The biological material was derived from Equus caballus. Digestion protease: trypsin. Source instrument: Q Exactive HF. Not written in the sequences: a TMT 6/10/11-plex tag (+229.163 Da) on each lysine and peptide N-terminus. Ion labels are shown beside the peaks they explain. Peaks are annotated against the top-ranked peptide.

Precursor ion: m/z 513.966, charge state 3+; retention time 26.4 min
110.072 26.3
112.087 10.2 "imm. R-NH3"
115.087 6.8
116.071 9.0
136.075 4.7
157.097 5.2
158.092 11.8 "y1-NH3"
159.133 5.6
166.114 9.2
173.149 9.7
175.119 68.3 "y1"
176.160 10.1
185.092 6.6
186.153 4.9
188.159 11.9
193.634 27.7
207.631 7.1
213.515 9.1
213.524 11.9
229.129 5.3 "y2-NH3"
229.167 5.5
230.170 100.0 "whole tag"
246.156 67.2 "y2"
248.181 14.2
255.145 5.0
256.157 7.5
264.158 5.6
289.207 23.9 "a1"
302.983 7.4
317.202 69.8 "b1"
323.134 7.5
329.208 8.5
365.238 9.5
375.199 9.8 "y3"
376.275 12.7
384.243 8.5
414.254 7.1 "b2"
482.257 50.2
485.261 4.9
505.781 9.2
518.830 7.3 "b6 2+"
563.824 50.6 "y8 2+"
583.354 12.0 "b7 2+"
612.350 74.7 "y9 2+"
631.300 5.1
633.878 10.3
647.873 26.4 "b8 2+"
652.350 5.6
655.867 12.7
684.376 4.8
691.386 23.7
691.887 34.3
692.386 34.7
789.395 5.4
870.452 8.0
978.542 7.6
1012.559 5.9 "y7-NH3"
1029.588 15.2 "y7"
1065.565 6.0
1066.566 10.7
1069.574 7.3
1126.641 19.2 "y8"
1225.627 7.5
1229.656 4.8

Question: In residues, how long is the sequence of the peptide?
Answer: It has 10 residues.

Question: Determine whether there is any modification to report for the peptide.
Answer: No, none.

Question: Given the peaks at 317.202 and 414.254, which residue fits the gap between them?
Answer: A difference of 97.052 is observed; it matches proline (P), residue mass 97.053.

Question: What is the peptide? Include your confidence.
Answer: SPPPAKEEAR (very strong, 99%)

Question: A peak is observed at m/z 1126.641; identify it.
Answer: What appears at m/z 1126.641 is y8, namely the last 8 residues (PPAKEEAR), charge 1+.